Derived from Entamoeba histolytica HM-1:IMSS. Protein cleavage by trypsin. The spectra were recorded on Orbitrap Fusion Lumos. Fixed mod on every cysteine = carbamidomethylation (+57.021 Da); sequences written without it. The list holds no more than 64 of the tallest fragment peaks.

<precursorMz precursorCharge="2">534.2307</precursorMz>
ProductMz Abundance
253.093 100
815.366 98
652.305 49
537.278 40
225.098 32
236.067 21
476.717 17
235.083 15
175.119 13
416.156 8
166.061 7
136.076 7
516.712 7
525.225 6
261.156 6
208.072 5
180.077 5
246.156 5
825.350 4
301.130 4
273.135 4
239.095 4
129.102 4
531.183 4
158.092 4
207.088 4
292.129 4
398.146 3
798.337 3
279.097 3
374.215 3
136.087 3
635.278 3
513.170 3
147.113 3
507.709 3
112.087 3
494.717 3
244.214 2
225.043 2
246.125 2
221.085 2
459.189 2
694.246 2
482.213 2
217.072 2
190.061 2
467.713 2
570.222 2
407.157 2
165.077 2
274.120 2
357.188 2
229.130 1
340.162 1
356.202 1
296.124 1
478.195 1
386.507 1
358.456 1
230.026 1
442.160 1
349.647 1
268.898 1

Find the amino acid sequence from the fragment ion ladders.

The precursor m/z of 534.2307 at charge 2+ translates to a neutral mass of 1066.447 Da.

y ladder from the C-terminus, baseline water + proton = 19.018:
y1 175.119: +156.101 = R
y2 246.156: +71.037 = A
y3 374.215: +128.059 = Q
y4 537.278: +163.063 = Y
y5 652.305: +115.027 = D
y6 815.366: +163.061 = Y
What remains between the final y ion and the whole peptide (MH+)? 252.09 = a gap consistent with D + H

Stepping through the b ions from the N-terminus, beginning from a proton (1.007):
b2 253.093: +252.086 = a gap consistent with D + H
b3 416.156: +163.063 = Y
b4 531.183: +115.027 = D
b5 694.246: +163.063 = Y
Whole peptide (MH+, less water) minus the last b ion: 355.20 = an open gap

Together the steps give [252.086 Da]YDYQAR, with each open stretch written as its mass.

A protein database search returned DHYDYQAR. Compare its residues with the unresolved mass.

DH weighs 252.086, for the gap of 252.086.
Total: 1066.447 Da calculated, 1066.447 Da from the precursor.

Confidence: 0.99
Fragment assignments: imm R-NH3 112.087; imm Y 136.076; y(1)-NH3 158.092; y(1) 175.119; a(2) 225.098; y(2)-NH3 229.130; b(2)-H2O 235.083; y(2) 246.156; b(2) 253.093; int. HY-CO 273.135; int. YD 279.097; int. YQ 292.129; int. HY 301.130; y(3)-H2O 356.202; y(3)-NH3 357.188; y(3) 374.215; b(3)-H2O 398.146; int. DYQ 407.157; b(3) 416.156; int. YDY 442.160; y(7)-H2O^2 467.713; y(7)^2 476.717; int. DYQA 478.195; b(4)-H2O 513.170; precursor-H2O^2 525.225; b(4) 531.183; y(4) 537.278; int. YDYQ 570.222; y(5)-NH3 635.278; y(5) 652.305; b(5) 694.246; y(6)-NH3 798.337; y(6) 815.366